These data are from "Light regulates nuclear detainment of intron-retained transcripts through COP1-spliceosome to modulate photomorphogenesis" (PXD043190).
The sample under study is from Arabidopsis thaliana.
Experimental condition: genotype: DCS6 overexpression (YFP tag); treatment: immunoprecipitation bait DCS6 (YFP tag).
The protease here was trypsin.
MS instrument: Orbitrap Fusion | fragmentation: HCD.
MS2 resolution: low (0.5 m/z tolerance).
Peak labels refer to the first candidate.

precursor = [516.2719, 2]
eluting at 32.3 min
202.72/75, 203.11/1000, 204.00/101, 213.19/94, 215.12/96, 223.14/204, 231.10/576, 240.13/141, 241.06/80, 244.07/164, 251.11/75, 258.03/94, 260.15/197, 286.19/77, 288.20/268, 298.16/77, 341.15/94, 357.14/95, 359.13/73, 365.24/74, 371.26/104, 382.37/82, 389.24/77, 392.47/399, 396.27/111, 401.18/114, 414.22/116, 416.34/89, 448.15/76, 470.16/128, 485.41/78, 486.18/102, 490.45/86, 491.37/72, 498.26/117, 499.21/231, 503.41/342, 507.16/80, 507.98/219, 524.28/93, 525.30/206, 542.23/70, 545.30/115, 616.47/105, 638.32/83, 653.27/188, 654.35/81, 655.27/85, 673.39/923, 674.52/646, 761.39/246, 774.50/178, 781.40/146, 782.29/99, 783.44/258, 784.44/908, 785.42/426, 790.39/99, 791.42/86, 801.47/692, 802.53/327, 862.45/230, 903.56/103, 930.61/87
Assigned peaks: a2 = 203.11, y6 = 673.39, y7-NH3 = 784.44, y7 = 801.47, b2 = 231.10, y7-NH3 M+1 = 785.42, y4 = 503.41, y7 M+1 = 802.53, y7-H2O = 783.44, y2 = 260.15, y5 = 616.47, y3-H2O = 371.26, b2-H2O = 213.19, b3-H2O = 341.15, y8 = 930.61, prec-H2O²⁺ = 507.16, y4-H2O = 485.41, y3 = 389.24, b3 = 359.13
Suggested sequence: TEQGLNELK (0.99)
Modified residues: none
Elemental formula: C43H74N12O17
Calculated monoisotopic mass: 1030.5295 Da
Precursor mass error: -0.2 ppm
Matched intensity: 50%
Cleavages seen: 7 of 8
Stretches of unproven order: L8-K9